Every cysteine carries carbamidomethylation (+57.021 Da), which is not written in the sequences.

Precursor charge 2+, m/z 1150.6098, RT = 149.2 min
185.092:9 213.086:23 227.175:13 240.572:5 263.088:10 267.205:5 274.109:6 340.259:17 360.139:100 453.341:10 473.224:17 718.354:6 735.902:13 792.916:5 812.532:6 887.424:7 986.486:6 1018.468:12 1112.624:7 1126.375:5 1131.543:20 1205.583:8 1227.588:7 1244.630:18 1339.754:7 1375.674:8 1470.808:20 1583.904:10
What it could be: {"ILLLPYVGNELNMIIMLPDE": "high, 99%"}
Modified residues: none
Elemental formula: C106H174N22O30S2
Calculated mass: 2299.2208 Da
Precursor mass error: -6.8 ppm
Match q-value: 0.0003
Protein match: Serpin B6 (LOC100760352, A0A8C2M7B0)
Position in protein: 241-260
Species: Cricetulus griseus
Precursor neutral mass: 2299.205 Da
Termini: one end was not made by the enzyme
Order taken from the database: P5-V7, G8-E10, L11-N12, I15-M16, D19-E20
Annotation: 263.088 (y2) | 360.139 (y3) | 473.224 (y4) | 227.175 (b2) | 340.259 (b3) | 453.341 (b4) | 812.532 (b7) | 1112.624 (b10) | 1339.754 (b12) | 1470.808 (b13) | 1583.904 (b14) | 185.092 (PD-CO internal) | 213.086 (PD internal)

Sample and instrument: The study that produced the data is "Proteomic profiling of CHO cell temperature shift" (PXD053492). Sample species: Cricetulus griseus. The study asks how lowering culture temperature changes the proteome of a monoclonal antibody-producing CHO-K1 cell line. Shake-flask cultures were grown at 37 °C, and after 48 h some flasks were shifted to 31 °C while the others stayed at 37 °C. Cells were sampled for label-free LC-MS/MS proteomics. Recorded for this sample: strain: CHO-K1 (monoclonal antibody producing); material: cells; medium: SFM-II; treatment: temperature shift to 31 °C. The peptides result from digestion with trypsin. Acquisition details: instrument Orbitrap Eclipse, fragmentation HCD.